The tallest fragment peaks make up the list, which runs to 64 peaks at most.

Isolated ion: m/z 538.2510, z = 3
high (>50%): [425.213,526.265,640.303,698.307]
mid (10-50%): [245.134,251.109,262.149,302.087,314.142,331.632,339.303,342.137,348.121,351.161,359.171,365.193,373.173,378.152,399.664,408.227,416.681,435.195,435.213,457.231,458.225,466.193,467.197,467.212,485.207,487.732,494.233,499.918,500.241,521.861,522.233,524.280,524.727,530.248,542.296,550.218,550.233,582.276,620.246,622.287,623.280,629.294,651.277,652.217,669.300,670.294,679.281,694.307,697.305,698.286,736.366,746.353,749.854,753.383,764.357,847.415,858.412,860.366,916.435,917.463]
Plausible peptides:
1. DPEAHFYLNTYSR | 99%
Molecular formula: C73H101N19O23
Theoretical neutral mass: 1611.7318 Da
Precursor neutral mass: 1611.731 Da
Order not fixed by the main ion series: D1-H5, S12-R13
Assigned peaks:
| m/z | ion |
|---|---|
| 262.149 | y2+ |
| 425.213 | y3+ |
| 435.195 | internal-PEAH |
| 466.193 | internal-NTYS |
| 522.233 | a5+ |
| 526.265 | y4+ |
| 550.233 | b5+ |
| 622.287 | y5-H2O+ |
| 623.280 | y5-NH3+ |
| 640.303 | y5+ |
| 669.300 | a6+ |
| 679.281 | b6-H2O+ |
| 697.305 | b6+ |
| 736.366 | y6-NH3+ |
| 753.383 | y6+ |
| 860.366 | b7+ |
| 916.435 | y7+ |

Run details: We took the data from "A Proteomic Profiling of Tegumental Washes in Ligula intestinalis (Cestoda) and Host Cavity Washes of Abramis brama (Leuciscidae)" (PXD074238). The sample: extract: PBS wash with protease inhibitors. Digestion enzyme: trypsin. Instrument = timsTOF Pro.